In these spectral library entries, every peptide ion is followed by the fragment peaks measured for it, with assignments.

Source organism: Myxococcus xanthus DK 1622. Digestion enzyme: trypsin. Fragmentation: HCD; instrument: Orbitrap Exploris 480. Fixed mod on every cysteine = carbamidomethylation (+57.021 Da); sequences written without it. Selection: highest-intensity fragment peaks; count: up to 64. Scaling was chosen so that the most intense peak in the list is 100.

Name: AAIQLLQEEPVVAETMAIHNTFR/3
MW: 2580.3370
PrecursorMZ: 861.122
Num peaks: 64
256.166 22 b3+
328.224 17
345.156 10
345.251 10
355.234 16 internal-IQL
384.225 38 b4+
397.174 13
456.282 9
469.314 11 a5+
480.285 15 b5-NH3+
492.223 18
496.252 9
497.309 35 b5+
510.235 19
537.281 13 y4+
585.831 15
609.320 10
629.314 9
633.342 18
639.295 21
657.300 12 y5-NH3+
674.338 24 y5+
688.863 13
711.368 9
714.872 17
728.382 12
738.367 12
754.422 10
777.444 15
787.428 12 y6+
793.413 39 y14++
828.427 17
849.431 9 y15-NH3++
851.957 9
852.443 12
857.938 20 y15++
858.445 36 y7+
859.460 10
867.459 9
913.451 9 y16-H2O++
922.458 17 y16++
922.974 25
962.523 9
977.476 16 y17-H2O++
977.985 29 y17-NH3++
986.003 15
986.498 78 y17++
989.503 10 y8+
1034.534 9 y18-NH3++
1043.035 55 y18++
1055.563 9
1090.552 17 y9+
1092.587 19
1099.567 17 y19++
1156.105 10
1193.613 14
1219.604 15 y10+
1242.143 9
1265.681 100
1290.643 39 y11+
1291.627 30
1389.711 15 y12+
1506.824 10
1585.831 28 y14+
Reliability: almost certain

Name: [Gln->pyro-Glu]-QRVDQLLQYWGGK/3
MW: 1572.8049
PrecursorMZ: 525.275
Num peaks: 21
261.156 21 y3+
291.652 5
295.144 5
305.651 15 b5++
330.678 4
339.682 5
360.676 6
447.236 22 y4+
482.235 15 b4+
499.262 12 internal-RVDQ
610.296 100 b5+
695.382 13 a6+
720.354 13
721.337 22 y6-NH3+
723.380 70 b6+
738.357 34 y6+
836.467 9 b7+
837.459 11
851.441 18 y7+
852.433 8
964.542 7
Reliability: almost certain

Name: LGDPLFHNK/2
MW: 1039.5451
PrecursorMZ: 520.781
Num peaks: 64
258.145 9 a3+
259.145 9
260.197 11
261.158 28 y2+
272.172 26
279.621 9
281.051 16
282.052 16
286.139 42 b3+
288.203 9
299.061 18
301.059 8
301.187 38
369.702 9 y6-NH3++
372.224 18
378.214 77 y6++
383.195 8 b4+
398.216 27 y3+
406.194 8
407.232 8
416.037 13
417.034 9
435.727 14 y7++
441.729 10
442.228 19
443.266 12
450.246 13
456.249 9
461.183 13
464.238 13 y8++
488.282 9
492.254 12
495.275 11 internal-PLFH
514.276 11
530.294 50
545.282 41 y4+
546.806 10
555.812 16
558.233 11
565.272 14
623.328 11
629.365 62
635.313 10
649.329 8
657.304 19
658.323 18
659.316 8
693.392 9
701.351 9
717.371 8
728.322 37
729.344 22
738.396 8 y6-NH3+
755.420 100 y6+
780.400 9 b7+
811.378 15
812.378 27
829.385 19
830.369 18
839.359 10
870.447 15 y7+
871.467 8
901.491 8
927.470 38 y8+
Reliability: almost certain